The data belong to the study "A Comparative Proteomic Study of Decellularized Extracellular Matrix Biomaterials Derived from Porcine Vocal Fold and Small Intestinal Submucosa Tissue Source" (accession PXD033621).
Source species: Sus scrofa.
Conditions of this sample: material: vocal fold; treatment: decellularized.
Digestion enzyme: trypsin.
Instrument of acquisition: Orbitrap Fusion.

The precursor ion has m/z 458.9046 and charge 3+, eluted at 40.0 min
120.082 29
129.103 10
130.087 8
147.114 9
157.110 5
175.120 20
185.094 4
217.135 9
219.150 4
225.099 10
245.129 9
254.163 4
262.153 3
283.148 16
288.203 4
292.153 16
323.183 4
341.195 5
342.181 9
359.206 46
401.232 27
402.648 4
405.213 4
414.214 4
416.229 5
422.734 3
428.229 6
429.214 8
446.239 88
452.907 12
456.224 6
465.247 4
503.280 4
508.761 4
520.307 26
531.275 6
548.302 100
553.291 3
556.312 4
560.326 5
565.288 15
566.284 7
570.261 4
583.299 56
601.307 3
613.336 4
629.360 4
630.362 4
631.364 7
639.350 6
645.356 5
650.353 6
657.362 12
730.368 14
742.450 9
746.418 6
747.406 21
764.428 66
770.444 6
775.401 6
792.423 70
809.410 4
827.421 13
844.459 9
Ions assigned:
m/z 175.120: y1
m/z 262.153: y2
m/z 359.206: y3
m/z 446.239: y4
m/z 583.299: y5
m/z 292.153: y5 2+
m/z 730.368: y6
m/z 827.421: y7
m/z 414.214: y7 2+
m/z 254.163: b2
m/z 401.232: b3
m/z 548.302: b4
m/z 645.356: b5
m/z 323.183: b5 2+
m/z 792.423: b6
m/z 465.247: b7 2+
m/z 508.761: b8 2+
m/z 157.110: y1-H2O
m/z 245.129: y2-NH3
m/z 341.195: y3-H2O
m/z 342.181: y3-NH3
m/z 428.229: y4-H2O
m/z 429.214: y4-NH3
m/z 565.288: y5-H2O
m/z 283.148: y5-H2O 2+
m/z 809.410: y7-H2O
m/z 405.213: y7-H2O 2+
m/z 531.275: b4-NH3
m/z 775.401: b6-NH3
m/z 520.307: a4
m/z 764.428: a6
m/z 452.907: precursor-H2O 3+
m/z 185.094: int SP
m/z 225.099: int HS
m/z 120.082: imm. F
Proposed peptides: {"RPFFPFHSPSR": 0.90}
Formula: C66H91N19O14 | Theoretical neutral mass: 1373.6993 Da | Precursor mass error: -5.3 ppm | Backbone bonds with an ion: 9 of 10 | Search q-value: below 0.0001 | Residues whose order the peaks leave open: R1-P2